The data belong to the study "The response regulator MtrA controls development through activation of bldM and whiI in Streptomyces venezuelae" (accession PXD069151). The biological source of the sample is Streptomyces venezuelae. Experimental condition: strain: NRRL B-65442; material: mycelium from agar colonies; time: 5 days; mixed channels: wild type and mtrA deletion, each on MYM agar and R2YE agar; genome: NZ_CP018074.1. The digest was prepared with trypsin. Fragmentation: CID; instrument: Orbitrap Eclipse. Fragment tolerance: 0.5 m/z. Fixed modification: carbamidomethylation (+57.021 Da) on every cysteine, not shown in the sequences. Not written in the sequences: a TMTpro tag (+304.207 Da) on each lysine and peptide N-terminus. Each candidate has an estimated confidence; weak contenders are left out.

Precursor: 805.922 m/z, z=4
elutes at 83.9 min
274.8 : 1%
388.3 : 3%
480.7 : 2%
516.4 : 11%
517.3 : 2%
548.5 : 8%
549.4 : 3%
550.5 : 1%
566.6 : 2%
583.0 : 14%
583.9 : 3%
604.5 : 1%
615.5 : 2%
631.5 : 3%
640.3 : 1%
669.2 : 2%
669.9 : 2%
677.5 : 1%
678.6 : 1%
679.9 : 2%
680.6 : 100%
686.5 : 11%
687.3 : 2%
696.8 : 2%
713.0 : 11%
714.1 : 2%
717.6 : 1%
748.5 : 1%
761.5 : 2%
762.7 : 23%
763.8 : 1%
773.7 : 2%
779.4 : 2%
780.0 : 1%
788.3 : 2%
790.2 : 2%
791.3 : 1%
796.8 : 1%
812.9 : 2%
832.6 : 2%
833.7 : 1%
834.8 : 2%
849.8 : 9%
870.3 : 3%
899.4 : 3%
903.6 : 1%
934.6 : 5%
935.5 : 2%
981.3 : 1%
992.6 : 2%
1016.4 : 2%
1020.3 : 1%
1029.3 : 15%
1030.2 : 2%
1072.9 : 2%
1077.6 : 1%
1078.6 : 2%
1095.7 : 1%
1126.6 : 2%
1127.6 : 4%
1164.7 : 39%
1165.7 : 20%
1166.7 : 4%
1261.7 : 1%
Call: VEALDAGADDYVTKPFGM[Oxidation]DELLAR (probable)
Molecular formula: C130[13C]14H228N30[15N]4O46S
Monoisotopic mass: 3219.6619 Da
Intensity explained: 41%
Cleavages seen: 4 of 23
Peak labels: b8^2+ or b2-NH3 (516.4); y10^2+ (583.0); b11^2+ (713.0); b12^2+ (762.7); y18^3+ (773.7); y12^2+ (849.8); y13^2+ (899.4); b14^2+ (1029.3); y10 (1164.7); y10 iso1 (1165.7)